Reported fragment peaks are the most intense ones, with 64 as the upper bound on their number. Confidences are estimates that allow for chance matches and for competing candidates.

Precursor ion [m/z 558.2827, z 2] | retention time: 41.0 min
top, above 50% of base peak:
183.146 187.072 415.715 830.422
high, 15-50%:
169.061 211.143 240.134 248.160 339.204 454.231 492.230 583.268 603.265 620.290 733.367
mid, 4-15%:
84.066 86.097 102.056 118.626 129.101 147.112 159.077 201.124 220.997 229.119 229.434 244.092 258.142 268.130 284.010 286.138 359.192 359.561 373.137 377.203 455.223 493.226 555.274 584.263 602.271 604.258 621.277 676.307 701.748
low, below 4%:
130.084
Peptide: EGVPIQDETK
Assignment confidence: 0.99
Mods: none
Calculated monoisotopic mass: 1114.5506 Da
Precursor mass error: +0.2 ppm
Explained intensity: 72%
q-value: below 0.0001
Taxon: Streptococcus pneumoniae
Observed mass: 1114.551 Da
Stretches of unproven order: E1-G2
Assigned peaks:
b2 187.072
y7 830.422
y7 2+ 415.715
y5 620.290
b2-H2O 169.061
y5-NH3 603.265
y6 733.367
y2 248.160
internal PI 211.143
internal PIQD 454.231
y4 492.230
internal PIQ 339.204
internal PIQDE 583.268
y1-H2O 129.101
y5-H2O 602.271
y1 147.112
y3-H2O 359.192
y3 377.203
a2 159.077
imm. L/I 86.097
b3 286.138
a3 258.142
a1 102.056
internal QD 244.092
b3-H2O 268.130
y1-NH3 130.084

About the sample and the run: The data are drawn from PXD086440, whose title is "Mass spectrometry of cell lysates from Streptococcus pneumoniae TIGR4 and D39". The study covers Streptococcus pneumoniae TIGR4 and Streptococcus pneumoniae D39. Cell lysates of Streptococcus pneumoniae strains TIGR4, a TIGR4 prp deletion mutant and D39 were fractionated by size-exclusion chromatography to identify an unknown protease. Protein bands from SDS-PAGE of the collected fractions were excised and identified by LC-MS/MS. The proteins underwent trypsin digestion. Measurements were performed with Q Exactive HF as the instrument.